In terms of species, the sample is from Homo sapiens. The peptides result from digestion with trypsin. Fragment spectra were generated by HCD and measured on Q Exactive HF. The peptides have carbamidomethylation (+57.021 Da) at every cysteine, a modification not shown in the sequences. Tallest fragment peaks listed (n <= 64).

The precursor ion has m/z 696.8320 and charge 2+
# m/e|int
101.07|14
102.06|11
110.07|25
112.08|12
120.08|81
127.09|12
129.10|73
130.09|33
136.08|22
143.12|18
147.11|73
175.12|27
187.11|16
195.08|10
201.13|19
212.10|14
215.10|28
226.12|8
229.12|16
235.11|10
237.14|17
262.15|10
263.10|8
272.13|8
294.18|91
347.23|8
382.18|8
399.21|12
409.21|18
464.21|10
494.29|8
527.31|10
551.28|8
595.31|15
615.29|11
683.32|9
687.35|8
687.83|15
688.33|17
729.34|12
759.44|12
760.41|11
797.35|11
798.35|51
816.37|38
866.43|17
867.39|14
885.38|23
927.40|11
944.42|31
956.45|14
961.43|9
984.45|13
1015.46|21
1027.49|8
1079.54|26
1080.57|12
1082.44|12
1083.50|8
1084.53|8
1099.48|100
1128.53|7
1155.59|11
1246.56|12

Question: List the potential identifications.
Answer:
1) RDFTYDSVDFK [very high]

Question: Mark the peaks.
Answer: y1+ (147.11); y2+ (294.18); y3+ (409.21); y5+ (595.31); b5+ (683.32); b6+ (798.35); b7+ (885.38); b8+ (984.45); b9+ (1099.48); b10+ (1246.56); y1-H2O+ (129.10); y1-NH3+ (130.09); y8-H2O+ (956.45); b9-NH3+ (1082.44); p-H2O++ (687.83); int(SV) (187.11); int(VD) (215.10); int(DF-CO) (235.11); int(DF) (263.10); F immonium (120.08); Y immonium (136.08); p-H2O++ M+1 (688.33)

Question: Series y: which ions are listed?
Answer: y1, y2, y3 and y5.